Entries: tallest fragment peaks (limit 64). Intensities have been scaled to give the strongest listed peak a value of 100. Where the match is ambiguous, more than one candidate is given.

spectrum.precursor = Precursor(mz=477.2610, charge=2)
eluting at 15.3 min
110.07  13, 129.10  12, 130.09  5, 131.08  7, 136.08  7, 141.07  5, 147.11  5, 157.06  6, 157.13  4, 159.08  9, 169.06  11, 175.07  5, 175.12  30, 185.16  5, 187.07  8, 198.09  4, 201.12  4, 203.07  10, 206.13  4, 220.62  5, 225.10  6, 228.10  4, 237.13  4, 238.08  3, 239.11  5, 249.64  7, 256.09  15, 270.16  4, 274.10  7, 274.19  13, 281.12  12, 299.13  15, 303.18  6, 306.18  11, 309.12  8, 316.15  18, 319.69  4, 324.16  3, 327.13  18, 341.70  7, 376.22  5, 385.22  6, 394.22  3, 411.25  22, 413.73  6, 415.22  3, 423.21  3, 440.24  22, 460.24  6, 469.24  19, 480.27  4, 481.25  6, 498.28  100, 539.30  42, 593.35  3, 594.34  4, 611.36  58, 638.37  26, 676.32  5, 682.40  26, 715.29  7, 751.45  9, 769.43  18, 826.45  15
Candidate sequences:
#1 SDLVVHQR (very high)
Modifications: none
Mass error: -1.7 ppm
Explained intensity: 26%
Source protein: Zinc finger protein 672 (ZNF672, Q499Z4)
Location: 296-303
Taxon: Homo sapiens
Measured neutral mass: 952.507 Da
Stretches of unproven order: S1-D2
Annotation: 110.07: imm H, 175.07: a(2), 175.12: y(1), 203.07: b(2), 270.16: y(4)++, 303.18: y(2), 316.15: b(3), 319.69: y(5)++, 415.22: b(4), 423.21: y(3)-NH3, 440.24: y(3), 539.30: y(4), 638.37: y(5), 751.45: y(6)
Probably mixed in: EGSALSHVR [z=2] - 187.07: b(2), 274.10: b(3), 274.19: y(2), 411.25: y(3), 498.28: y(4), 611.36: y(5), 682.40: y(6), 769.43: y(7), 826.45: y(8)

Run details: The sample under study is from Homo sapiens. The sample: strain: A549; material: cell lysate immunoprecipitate; genotype: FGFR3 overexpression; extract: anti-FLAG immunoprecipitation. The protein sample was treated with trypsin for digestion. Spectra from Orbitrap Exploris 480, fragmentation method HCD.